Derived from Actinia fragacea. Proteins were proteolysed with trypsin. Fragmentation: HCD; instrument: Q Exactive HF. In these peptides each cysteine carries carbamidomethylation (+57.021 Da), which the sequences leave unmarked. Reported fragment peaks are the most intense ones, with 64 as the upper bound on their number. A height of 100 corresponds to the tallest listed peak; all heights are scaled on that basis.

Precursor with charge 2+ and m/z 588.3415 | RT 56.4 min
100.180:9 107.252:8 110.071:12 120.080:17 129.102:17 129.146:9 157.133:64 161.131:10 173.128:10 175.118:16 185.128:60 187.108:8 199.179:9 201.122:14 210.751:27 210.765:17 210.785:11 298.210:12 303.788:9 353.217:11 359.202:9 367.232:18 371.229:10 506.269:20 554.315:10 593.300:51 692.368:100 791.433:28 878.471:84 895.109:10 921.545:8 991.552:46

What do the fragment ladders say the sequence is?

The 2+ precursor ion, m/z 588.3415, has neutral mass 1174.668 Da.

y ladder (C-terminus first), start = water + proton (19.018):
y1 175.118: +156.100 = R
y3 359.202: +184.084 = a gap (could be P + S, in either order)
y4 506.269: +147.067 = F
y5 593.300: +87.031 = S
y6 692.368: +99.068 = V
y7 791.433: +99.065 = V
y8 878.471: +87.038 = S
y9 991.552: +113.081 = L/I
From the last y ion to the intact peptide (MH+): 184.12 = a gap (could be A + L/I, in either order)

The b-ion series, read from the N-terminus, with a start of 1.007 (one proton):
b2 185.128: +184.121 = a gap (could be A + L/I, in either order)
b3 298.210: +113.082 = L/I

So far the sequence reads <gap 184.121>LSVVSF<gap 184.084>R, with masses in place of the unread parts. Leu and Ile weigh the same, so both are written L.

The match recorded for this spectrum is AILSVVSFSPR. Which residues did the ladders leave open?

184.121 = AI (calculated 184.121)
184.084 = SP (calculated 184.085)
Whole peptide: calculated 1174.671 Da, measured 1174.668.

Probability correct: 99%
Identified fragments: y1 = 175.118 | y3 = 359.202 | y4 = 506.269 | y5 = 593.300 | y6 = 692.368 | y7 = 791.433 | y8 = 878.471 | y9 = 991.552 | b2 = 185.128 | b3 = 298.210 | b4-H2O = 367.232 | a2 = 157.133 | LS-CO internal = 173.128 | SV internal = 187.108 | LS internal = 201.122 | immonium F = 120.080